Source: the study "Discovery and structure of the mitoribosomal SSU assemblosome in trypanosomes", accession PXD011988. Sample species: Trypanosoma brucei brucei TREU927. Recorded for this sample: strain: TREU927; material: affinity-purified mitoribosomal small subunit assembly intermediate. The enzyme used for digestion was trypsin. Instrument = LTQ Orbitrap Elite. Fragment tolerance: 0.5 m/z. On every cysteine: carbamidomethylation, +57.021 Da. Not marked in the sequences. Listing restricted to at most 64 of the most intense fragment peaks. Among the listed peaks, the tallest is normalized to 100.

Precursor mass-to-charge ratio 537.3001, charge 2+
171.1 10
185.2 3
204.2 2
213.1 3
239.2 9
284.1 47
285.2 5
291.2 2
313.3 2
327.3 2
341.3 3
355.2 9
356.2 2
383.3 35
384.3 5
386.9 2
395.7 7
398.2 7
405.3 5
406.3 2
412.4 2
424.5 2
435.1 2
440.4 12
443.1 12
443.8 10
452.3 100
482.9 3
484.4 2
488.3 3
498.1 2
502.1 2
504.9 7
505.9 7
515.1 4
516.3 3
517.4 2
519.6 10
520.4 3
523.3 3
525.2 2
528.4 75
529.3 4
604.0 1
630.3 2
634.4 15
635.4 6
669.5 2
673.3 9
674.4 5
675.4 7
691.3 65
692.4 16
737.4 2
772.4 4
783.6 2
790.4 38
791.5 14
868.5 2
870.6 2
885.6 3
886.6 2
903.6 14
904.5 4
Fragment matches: y2 +GK at 204.2, y3 +S at 291.2, y4 +N at 405.3, y6 +TQ at 634.4, y7 +G at 691.3, y8 +V at 790.4, y8 2+ at 395.7, y9 +I at 903.6, y9 2+ at 452.3, b2 +AV at 171.1, b3 +I at 284.1, b4 +V at 383.3, b5 +G at 440.4, y5-NH3 at 516.3, y7-H2O at 673.3, y8-H2O at 772.4, y9-H2O at 885.6, b6-H2O at 523.3, a4 at 355.2, parent-H2O 2+ at 528.4, b4 isotope at 384.3, y6 isotope at 635.4, y7 isotope at 692.4, y8 isotope at 791.5, y9-H2O isotope at 886.6, y9 isotope at 904.5
Top candidate: AVIVGTQNSGK (very high, 99%)
Formula: C45H80N14O16
Monoisotopic mass: 1072.5877 Da
Error: -1.9 ppm
Intensity explained: 78%
Bond coverage: 7 of 10
Source protein: G domain-containing protein (Tb11.03.0660, Q387K3)
Residues: 95-105
Protein's organism: Trypanosoma brucei
Precursor neutral mass: 1072.586 Da
Stretches of unproven order: A1-V2, T6-Q7, G10-K11